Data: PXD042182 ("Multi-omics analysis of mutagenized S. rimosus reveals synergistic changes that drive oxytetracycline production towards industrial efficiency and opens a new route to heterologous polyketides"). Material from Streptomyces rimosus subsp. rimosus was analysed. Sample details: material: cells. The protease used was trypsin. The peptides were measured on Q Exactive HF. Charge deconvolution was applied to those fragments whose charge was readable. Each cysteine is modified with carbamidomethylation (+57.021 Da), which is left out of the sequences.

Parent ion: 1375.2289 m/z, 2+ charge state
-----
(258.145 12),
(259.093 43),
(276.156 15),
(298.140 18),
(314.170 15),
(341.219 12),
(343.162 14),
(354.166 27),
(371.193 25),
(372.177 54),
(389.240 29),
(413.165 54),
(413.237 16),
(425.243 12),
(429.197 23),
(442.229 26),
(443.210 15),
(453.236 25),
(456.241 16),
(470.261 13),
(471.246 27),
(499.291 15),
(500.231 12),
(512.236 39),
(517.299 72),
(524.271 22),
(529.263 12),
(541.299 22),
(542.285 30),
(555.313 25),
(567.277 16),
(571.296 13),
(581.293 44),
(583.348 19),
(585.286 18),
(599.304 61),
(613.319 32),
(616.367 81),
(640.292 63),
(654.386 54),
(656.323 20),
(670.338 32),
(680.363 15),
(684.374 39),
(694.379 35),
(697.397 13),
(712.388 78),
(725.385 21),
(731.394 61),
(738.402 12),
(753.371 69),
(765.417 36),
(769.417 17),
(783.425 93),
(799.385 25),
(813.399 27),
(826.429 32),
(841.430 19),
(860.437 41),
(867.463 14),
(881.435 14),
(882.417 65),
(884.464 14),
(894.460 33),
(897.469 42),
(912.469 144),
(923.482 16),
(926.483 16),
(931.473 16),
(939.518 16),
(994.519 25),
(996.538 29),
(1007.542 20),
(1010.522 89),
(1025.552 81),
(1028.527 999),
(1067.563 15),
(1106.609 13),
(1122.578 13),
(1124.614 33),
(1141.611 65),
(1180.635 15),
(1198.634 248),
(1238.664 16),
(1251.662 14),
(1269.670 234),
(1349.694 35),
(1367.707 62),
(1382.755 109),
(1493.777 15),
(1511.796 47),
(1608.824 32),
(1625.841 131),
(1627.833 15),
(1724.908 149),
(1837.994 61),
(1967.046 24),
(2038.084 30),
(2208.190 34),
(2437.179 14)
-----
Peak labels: y2 276.156 | y3 389.240 | y4 517.299 | y5 616.367 | y6 731.394 | y7 860.437 | y8 931.473 | y9 1028.527 | y10 1141.611 | y11 1198.634 | y12 1269.670 | y13 1382.755 | y14 1511.796 | y15 1625.841 | y16 1724.908 | y17 1837.994 | y18 1967.046 | y19 2038.084 | y21 2208.190 | b2 259.093 | b3 372.177 | b4 471.246 | b5 542.285 | b6 599.304 | b7 712.388 | b8 783.425 | b9 912.469 | b10 1025.552 | b11 1124.614 | b12 1238.664 | b13 1367.707 | y2-H2O 258.145 | y4-H2O 499.291 | y9-H2O 1010.522 | y12-H2O 1251.662 | y14-H2O 1493.777 | y20-NH3++ 1067.563 | b3-H2O 354.166 | b4-H2O 453.236 | b5-H2O 524.271 | b6-H2O 581.293 | b7-H2O 694.379 | b8-H2O 765.417 | b9-H2O 894.460 | b10-H2O 1007.542 | b11-H2O 1106.609 | b13-H2O 1349.694 | int(PAE) 298.140 | int(LAE) 314.170 | int(VQL) 341.219 | int(VNE) 343.162 | int(QLE) 371.193 | int(PAED) 413.165 | int(EIVA) 413.237 | int(VQLE) 470.261 | int(PAEDV) 512.236 | int(PAEDVQ) 640.292
Leading candidate: EEIVAGLAEIVNEIAGIPAEDVQLEK
Match confidence: near certain, 99%
Modifications: none
Calculated mass: 2748.4433 Da
From protein: Acyl carrier protein (acpP2, A0ABY3Z7A5)
Location: 6-31
Order not shown by the fragments: E25-K26